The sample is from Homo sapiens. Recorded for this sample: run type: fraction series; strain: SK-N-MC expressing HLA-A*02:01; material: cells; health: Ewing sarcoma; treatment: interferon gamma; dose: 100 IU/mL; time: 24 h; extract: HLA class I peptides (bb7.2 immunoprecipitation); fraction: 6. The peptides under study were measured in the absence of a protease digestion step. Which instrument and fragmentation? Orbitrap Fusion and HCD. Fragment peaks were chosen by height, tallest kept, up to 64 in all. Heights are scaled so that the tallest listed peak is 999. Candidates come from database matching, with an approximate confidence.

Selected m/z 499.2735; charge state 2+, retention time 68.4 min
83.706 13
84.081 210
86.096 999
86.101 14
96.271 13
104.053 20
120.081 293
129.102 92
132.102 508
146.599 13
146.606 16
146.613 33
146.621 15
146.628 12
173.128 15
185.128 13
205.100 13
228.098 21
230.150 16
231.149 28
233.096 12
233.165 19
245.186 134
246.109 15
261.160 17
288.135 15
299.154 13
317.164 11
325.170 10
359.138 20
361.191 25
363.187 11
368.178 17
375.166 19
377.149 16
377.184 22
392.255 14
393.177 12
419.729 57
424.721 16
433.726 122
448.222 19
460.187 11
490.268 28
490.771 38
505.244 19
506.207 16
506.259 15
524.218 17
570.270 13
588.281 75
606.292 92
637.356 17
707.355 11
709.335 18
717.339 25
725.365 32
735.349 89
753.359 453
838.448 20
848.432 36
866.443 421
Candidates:
  KTMSGTFLL (confidence 99%)
Calculated mass: 996.5314 Da
Bonds covered: 7 of 8
From protein: Signal transducer and activator of transcription 2 (STAT2, P52630)
Stretches of unproven order: K1-T2
Labelled peaks: 132.102 = y1, 245.186 = y2, 392.255 = y3, 637.356 = y6, 230.150 = b2, 361.191 = b3, 448.222 = b4, 505.244 = b5, 606.292 = b6, 753.359 = b7, 377.184 = b7++, 866.443 = b8, 433.726 = b8++, 588.281 = b6-H2O, 735.349 = b7-H2O, 368.178 = b7-H2O++, 848.432 = b8-H2O, 424.721 = b8-H2O++, 725.365 = a7, 838.448 = a8, 490.268 = p-H2O++, 205.100 = internal TM-CO, 228.098 = internal SGT-H2O, 233.096 = internal TM, 233.165 = internal FL-CO, 246.109 = internal SGT, 261.160 = internal FL, 377.149 = internal TMSG, 393.177 = internal SGTF, 84.081 = Imm-K-NH3, 86.096 = Imm-L/I, 104.053 = Imm-M, 120.081 = Imm-F